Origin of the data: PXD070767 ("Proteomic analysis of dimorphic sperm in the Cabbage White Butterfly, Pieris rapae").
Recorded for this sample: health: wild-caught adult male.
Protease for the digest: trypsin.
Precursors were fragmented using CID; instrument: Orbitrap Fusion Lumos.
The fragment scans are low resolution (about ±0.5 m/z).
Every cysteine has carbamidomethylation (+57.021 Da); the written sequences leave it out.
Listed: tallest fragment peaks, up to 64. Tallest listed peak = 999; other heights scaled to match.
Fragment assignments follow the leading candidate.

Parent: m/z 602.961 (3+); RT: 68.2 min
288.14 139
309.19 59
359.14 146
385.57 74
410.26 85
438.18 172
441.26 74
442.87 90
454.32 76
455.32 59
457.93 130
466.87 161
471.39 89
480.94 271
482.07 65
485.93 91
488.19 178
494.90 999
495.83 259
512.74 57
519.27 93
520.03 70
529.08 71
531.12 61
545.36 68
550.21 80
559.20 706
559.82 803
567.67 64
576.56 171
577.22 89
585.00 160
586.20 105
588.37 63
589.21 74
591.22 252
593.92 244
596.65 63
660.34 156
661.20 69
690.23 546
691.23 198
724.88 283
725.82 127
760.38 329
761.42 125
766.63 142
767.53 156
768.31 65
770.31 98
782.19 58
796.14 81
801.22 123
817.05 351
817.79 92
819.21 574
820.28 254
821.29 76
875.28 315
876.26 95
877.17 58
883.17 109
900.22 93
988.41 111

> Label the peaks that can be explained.
b8++ 494.90; b9++ 559.20; y7 819.21; y6 690.23; b14++ 817.05; b13++ 760.38; b7 875.28; b12++ 724.88; y7 isotope 820.28; b10-H2O++ 593.92; y6 isotope 691.23; y4 488.19; b7++ 438.18; y8++ 466.87; b11++ 660.34; y3 359.14; y2 288.14; b8 988.41; b7 isotope 876.26; y7++ 410.26; b9-H2O++ 550.21; y10++ 589.21; y9++ 531.12

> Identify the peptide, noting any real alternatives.
FRPVMDEIESDEALR
How sure: 0.99

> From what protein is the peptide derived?
Uncharacterized protein (PMACD_LOCUS520, A0A821LBT9, Pieris macdunnoughi), residues 57 to 71.

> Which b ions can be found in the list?
b7, b8, b9, b11, b12, b13 and b14.

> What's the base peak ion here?
m/z 494.90 represents b8++, namely the first 8 residues (FRPVMDEI), charge 2+.

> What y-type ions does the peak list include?
y2, y3, y4, y6, y7, y8, y9 and y10.